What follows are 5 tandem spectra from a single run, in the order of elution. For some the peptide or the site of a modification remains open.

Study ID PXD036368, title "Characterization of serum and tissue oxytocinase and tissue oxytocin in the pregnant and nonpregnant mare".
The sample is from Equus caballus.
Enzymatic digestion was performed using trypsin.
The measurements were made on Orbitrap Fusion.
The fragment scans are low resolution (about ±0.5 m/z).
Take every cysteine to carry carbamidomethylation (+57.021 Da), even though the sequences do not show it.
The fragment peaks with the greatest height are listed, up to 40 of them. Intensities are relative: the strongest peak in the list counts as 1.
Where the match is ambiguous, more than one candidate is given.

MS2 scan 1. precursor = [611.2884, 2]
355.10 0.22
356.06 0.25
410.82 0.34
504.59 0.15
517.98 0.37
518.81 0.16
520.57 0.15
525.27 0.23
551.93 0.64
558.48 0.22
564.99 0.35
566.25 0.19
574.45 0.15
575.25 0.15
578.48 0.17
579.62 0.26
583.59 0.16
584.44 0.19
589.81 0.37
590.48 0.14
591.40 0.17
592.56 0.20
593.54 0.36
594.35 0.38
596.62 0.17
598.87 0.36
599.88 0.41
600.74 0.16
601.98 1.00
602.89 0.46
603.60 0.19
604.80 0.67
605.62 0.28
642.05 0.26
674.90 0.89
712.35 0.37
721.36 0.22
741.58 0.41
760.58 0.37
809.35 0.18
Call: unidentified

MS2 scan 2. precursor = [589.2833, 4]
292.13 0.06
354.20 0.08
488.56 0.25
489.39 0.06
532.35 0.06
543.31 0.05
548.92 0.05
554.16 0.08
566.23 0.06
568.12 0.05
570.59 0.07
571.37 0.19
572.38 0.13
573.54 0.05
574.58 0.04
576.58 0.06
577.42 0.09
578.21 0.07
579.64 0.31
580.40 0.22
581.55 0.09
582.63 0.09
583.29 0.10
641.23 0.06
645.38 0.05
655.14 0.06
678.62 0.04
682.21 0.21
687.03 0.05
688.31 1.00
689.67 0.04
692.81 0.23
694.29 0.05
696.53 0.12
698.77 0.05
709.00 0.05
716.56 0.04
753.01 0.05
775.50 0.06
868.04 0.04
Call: unidentified

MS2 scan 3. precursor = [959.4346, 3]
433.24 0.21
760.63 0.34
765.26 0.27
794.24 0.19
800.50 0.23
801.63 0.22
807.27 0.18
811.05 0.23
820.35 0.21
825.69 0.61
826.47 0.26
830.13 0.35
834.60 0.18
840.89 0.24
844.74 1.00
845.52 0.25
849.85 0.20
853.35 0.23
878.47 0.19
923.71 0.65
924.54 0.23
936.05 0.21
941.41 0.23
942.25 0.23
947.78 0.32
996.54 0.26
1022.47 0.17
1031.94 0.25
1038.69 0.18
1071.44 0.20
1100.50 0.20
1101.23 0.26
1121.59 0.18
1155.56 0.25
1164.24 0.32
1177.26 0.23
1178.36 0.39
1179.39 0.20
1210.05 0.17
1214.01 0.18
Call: EGSYIQSM(ox)KPWFEVGDENSGWSAQK - strong
Fragment assignments: [(433.24, "y4"), (765.26, "b7"), (800.50, "b13++"), (840.89, "b14-H2O++"), (849.85, "b14++"), (878.47, "b15++"), (936.05, "b16++"), (1022.47, "b9-H2O"), (1101.23, "b19++"), (1121.59, "y10"), (1164.24, "y20++"), (1178.36, "y11"), (1179.39, "y11 13C")]

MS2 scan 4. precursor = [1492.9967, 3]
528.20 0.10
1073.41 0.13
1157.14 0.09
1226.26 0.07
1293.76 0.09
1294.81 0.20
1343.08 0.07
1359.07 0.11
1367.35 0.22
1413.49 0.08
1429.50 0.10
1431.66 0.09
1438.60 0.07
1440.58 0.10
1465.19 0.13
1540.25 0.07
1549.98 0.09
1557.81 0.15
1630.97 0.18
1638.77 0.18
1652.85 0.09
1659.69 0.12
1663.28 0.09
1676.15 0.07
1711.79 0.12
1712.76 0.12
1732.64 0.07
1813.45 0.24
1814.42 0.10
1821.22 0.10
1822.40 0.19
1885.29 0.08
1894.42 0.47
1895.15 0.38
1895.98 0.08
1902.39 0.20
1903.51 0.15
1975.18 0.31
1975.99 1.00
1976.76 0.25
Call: unassigned

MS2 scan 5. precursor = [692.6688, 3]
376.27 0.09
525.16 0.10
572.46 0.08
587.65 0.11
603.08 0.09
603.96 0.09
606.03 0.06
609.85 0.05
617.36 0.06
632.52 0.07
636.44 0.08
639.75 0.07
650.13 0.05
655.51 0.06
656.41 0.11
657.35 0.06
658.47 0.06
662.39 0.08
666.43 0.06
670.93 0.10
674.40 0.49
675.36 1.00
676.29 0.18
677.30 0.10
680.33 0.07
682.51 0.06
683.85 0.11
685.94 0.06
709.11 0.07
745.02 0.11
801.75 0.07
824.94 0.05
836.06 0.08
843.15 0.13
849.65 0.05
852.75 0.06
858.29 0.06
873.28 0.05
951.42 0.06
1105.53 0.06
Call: SHSSAQFLIGDQEPWAFR - strong
Fragment assignments: [(525.16, "y8++"), (572.46, "b11++"), (609.85, "y10++"), (636.44, "b12++"), (666.43, "y11++"), (745.02, "b7"), (858.29, "b8"), (951.42, "b17++"), (1105.53, "y9")]